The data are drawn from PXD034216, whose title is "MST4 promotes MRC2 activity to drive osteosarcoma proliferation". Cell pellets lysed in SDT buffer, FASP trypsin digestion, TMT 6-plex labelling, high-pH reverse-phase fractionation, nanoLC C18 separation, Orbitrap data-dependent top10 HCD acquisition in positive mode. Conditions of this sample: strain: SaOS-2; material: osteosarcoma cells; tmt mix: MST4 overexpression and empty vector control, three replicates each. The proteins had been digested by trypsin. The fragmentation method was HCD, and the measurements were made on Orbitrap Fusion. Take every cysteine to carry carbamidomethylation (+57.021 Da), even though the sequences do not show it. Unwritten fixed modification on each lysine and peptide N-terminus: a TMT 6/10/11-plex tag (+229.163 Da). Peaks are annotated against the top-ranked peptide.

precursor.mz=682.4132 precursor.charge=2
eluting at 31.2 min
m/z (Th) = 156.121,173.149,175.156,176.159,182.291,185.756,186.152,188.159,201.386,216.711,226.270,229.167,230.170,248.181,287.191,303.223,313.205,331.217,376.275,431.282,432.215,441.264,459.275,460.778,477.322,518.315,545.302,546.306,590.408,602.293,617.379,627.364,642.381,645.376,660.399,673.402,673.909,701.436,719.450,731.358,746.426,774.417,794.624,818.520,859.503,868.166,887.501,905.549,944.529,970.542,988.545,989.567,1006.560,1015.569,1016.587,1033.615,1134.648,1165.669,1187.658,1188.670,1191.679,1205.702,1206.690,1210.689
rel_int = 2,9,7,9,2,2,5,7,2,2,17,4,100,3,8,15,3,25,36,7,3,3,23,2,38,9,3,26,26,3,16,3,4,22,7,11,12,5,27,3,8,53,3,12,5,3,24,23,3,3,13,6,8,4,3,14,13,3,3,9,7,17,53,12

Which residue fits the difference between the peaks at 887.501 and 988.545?
Subtraction gives 101.044, which matches the residue mass of threonine (T) (101.048).

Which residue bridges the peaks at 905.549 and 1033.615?
The gap amounts to 128.066; the matching residue is glutamine (Q) at residue mass 128.059.

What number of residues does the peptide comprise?
Number of residues: 8.

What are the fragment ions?
y1 +K 376.28, y2 +T 477.32, y3 +I 590.41, y4 +E 719.45, y5 +V 818.52, y6 +S 905.55, y7 +Q 1033.62, b1 +T 331.22, b2 +Q 459.28, b3 +S 546.31, b4 +V 645.38, b5 +E 774.42, b6 +I 887.50, b7 +T 988.55, y4-18 701.44, y7-17 1016.59, b2-18 441.26, b4-18 627.36, b7-18 970.54, a1 303.22, a2 431.28, a3 518.32, a4 617.38, a5 746.43, a6 859.50, prec-18^2+ 673.40, whole tag 230.17, prec-18^2+ isotope 673.91

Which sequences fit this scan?
#1 TQSVEITK	99%

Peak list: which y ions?
y1, y2, y3, y4, y5, y6 and y7.

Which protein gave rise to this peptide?
CD2-associated protein (CD2AP, Q9Y5K6), residues 254 to 261.

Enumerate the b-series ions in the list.
b1, b2, b3, b4, b5, b6 and b7.

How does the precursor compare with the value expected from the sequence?
By calculation the m/z is 682.4135, which means an error of -0.4 ppm.